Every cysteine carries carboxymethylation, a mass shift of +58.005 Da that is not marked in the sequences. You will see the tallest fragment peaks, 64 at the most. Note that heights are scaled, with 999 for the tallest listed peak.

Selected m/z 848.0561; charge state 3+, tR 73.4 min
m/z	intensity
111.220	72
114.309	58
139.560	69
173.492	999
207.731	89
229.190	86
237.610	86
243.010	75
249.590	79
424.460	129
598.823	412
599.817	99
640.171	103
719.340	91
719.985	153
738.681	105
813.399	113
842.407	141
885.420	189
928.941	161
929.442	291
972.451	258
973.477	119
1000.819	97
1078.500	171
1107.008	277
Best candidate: ESLGPDSSSGGQEDPASQQWARPR
Conf.: very likely
PTMs: none | Molecular formula: C104H160N34O41 | Calculated monoisotopic mass: 2541.1480 Da | Cleavages seen: 7 of 23 | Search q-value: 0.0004 | Taxon: Homo sapiens | Neutral mass: 2541.146 Da | Order taken from the database: E1-L3, P5-D6, S9-G10, G11-D14, P15-R24
Peak assignments: 598.82 y(10)++, 929.44 y(17)++ M+1, 1107.01 y(21)++, 972.45 y(18)++, 885.42 y(16)++, 1078.50 y(20)++, 928.94 y(17)++, 813.40 y(14)++

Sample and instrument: Taxonomy: Homo sapiens. Sample details: material: immortalized podocytes, streptavidin pulldown; treatment: BioID bait Rac1; genotype: nucleotide-free mutant. Digested with trypsin. Spectra were acquired on Orbitrap Fusion.